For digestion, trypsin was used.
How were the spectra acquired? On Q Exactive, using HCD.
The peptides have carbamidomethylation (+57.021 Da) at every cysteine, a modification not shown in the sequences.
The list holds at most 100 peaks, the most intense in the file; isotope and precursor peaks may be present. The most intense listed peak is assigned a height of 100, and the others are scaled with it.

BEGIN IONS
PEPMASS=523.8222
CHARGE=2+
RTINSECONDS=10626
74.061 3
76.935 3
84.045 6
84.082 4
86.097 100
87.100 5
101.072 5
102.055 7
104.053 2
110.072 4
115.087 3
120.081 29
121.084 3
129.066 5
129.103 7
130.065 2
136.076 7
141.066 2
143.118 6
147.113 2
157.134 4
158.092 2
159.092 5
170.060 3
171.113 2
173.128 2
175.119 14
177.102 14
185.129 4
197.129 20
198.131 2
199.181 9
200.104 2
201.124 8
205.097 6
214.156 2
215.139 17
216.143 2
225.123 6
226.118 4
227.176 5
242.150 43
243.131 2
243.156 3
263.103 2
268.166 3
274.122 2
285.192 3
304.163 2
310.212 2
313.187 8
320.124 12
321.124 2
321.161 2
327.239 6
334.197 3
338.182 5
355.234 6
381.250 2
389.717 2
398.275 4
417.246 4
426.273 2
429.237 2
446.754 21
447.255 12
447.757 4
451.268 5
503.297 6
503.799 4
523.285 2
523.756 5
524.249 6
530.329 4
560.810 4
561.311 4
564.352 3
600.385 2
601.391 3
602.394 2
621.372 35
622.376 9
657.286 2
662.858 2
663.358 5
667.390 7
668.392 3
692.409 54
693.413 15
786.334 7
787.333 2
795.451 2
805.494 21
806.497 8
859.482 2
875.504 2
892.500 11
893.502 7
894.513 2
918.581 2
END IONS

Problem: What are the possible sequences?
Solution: GALLAGLIYR (prob. 0.99)

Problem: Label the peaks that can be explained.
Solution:
86.097,immonium L/I
692.409,y6+
242.150,b3+
621.372,y5+
805.494,y7+
693.413,y6+ M+1
175.119,y1+
622.376,y5+ M+1
199.181,internal-LL-CO
806.497,y7+ M+1
136.076,immonium Y
355.234,b4+
327.239,a4+
143.118,internal-GL-CO
451.268,y3+
101.072,a2+
87.100,immonium L/I M+1
227.176,internal-LL
338.182,y2+
129.066,b2+
185.129,internal-AL
157.134,internal-AL-CO
398.275,a5+
564.352,y4+
243.156,b3+ M+1
171.113,internal-GL
214.156,a3+
918.581,y8+
158.092,y1-NH3+
426.273,b5+

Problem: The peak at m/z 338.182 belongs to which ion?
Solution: The annotation at m/z 338.182 is y2+, which stands for the last 2 residues (YR), charge 1+.